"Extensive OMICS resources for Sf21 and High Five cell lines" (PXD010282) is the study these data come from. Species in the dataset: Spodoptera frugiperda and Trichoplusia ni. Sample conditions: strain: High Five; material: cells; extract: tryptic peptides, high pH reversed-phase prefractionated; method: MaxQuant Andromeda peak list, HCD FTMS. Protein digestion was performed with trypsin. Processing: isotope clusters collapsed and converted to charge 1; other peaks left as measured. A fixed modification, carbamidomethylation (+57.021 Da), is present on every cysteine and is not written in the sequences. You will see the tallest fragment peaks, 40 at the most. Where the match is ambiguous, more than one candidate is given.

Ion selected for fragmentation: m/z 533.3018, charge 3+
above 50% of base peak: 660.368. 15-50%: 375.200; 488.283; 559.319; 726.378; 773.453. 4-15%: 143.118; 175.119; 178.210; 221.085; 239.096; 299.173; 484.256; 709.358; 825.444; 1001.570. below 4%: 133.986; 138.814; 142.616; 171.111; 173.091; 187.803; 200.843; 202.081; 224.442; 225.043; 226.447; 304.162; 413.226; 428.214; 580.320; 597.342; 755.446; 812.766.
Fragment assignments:
y1 175.119
y2 304.162
y3 375.200
y4 488.283
y5 559.319
y6 660.368
y7 773.453
y9 1001.570
b2 171.111
b3 299.173
b5 484.256
b6 597.342
b7 726.378
b8 825.444
y7-H2O 755.446
b7-NH3 709.358
a2 143.118
internal TA 173.091
internal NALE 428.214
Rank 1: VAQNALEVLTALAER
Conf.: almost certain
Modifications: none; Chemical formula: C69H120N20O23; Theoretical neutral mass: 1596.8835 Da; Precursor mass error: +0.0 ppm; Intensity explained: 87%; Cleavages seen: 12 of 14; Order not fixed by the main ion series: V1-A2, N4-A5